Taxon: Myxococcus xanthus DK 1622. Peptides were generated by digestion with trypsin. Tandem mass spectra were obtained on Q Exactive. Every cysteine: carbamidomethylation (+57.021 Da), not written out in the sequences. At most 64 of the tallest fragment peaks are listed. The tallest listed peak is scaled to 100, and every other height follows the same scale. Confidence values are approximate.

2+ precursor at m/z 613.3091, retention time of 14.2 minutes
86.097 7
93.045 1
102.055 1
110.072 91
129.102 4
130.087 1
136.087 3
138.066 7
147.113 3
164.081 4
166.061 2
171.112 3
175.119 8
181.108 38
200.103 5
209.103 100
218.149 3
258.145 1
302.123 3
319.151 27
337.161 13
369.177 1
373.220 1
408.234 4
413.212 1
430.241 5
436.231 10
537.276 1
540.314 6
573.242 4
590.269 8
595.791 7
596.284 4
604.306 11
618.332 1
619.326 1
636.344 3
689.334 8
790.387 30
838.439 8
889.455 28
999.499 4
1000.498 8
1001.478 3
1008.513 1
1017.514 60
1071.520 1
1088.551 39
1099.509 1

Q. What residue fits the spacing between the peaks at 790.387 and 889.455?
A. Spacing 99.068 -> valine (V), residue mass 99.068.

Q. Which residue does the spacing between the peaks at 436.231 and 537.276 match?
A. The peaks are 101.045 apart, matching threonine (T) with residue mass 101.048.

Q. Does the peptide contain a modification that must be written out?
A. No, there is none to report.

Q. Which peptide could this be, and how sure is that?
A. HAQVTVCGPTR
Est. probability: 99%
Also possible: none

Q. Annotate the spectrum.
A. b2 (209.103); immonium H (110.072); y9 (1017.514); y10 (1088.551); a2 (181.108); y7 (790.387); y8 (889.455); b3-H2O (319.151); b3 (337.161); parent-H2O++ (604.306); b4 (436.231); y5 (590.269); y1 (175.119); y6 (689.334); int(AQ) (200.103); y4 (430.241); a4 (408.234); y5-NH3 (573.242); y9-H2O (999.499); b6 (636.344); b6-H2O (618.332); y10-NH3 (1071.520); y3 (373.220); y4-NH3 (413.212); b5 (537.276)

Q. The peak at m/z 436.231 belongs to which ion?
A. Assignment for m/z 436.231: b4, i.e. the first 4 residues (HAQV), charge 1+.